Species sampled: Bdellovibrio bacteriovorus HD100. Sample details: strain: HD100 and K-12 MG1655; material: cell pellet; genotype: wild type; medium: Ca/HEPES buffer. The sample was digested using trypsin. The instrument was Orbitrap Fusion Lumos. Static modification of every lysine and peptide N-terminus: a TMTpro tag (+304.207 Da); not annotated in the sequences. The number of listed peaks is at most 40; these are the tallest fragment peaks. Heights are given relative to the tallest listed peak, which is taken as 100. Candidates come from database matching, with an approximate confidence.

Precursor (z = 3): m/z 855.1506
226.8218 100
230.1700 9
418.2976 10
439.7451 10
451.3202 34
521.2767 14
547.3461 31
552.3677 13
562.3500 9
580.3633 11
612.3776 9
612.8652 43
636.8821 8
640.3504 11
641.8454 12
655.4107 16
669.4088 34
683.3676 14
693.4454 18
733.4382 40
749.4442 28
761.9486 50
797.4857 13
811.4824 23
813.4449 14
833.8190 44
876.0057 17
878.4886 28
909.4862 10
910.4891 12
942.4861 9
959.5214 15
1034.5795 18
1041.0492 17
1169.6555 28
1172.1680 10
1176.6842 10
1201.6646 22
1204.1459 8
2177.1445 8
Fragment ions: 418.2976 is b1, 451.3202 is y1, 521.2767 is y7++, 547.3461 is b4++, 552.3677 is y2, 612.8652 is b5++, 669.4088 is b6++, 733.4382 is b7++, 749.4442 is y5-CH4SO, 761.9486 is b8++, 811.4824 is b9++, 813.4449 is y5, 833.8190 is p-CH4SO+++, 876.0057 is b10++, 878.4886 is y6-CH4SO, 942.4861 is y6, 1034.5795 is y8-CH4SO
Interpretation: IKNEMLQGVEGGM[+15.9949]TK
Probability: 0.99
Other possibilities: none
Precursor mass error: -1.2 ppm
Cleavages seen: 10 of 14
Protein: Aconitate hydratase (acnA, Q6MIH9)
Observed mass: 2562.430 Da
Residues the ladder does not order: K2-E4, G11-M13